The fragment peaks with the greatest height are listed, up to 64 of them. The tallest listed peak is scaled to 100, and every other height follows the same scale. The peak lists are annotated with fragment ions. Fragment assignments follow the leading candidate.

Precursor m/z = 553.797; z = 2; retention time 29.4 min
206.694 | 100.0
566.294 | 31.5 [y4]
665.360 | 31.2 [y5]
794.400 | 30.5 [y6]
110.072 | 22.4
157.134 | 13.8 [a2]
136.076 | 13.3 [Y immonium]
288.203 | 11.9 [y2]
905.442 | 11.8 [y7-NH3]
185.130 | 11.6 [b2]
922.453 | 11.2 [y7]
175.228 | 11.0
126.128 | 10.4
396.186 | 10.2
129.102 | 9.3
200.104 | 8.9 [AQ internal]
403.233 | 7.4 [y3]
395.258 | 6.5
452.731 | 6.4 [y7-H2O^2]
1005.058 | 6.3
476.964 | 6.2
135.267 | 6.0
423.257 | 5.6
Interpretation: IAQEVYDRL
Match probability: 0.99
Competing matches: none
Mods: none | Calculated monoisotopic mass: 1105.5768 Da | Share of listed intensity explained: 49% | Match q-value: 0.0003 | Observed mass: 1105.579 Da

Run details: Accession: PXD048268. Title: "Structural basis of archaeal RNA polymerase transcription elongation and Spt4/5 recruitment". Taxonomy: Pyrococcus furiosus. Structure-function study of archaeal RNA polymerase and Spt4/5 in Pyrococcus furiosus. Affinity purification-mass spectrometry compared His-tagged RNA polymerase (rpoD-tagged strain) pulldowns with a His-tag-only control strain to identify interacting proteins, four replicates each. Protein digestion was performed with trypsin. Instrument of acquisition: Q Exactive HF.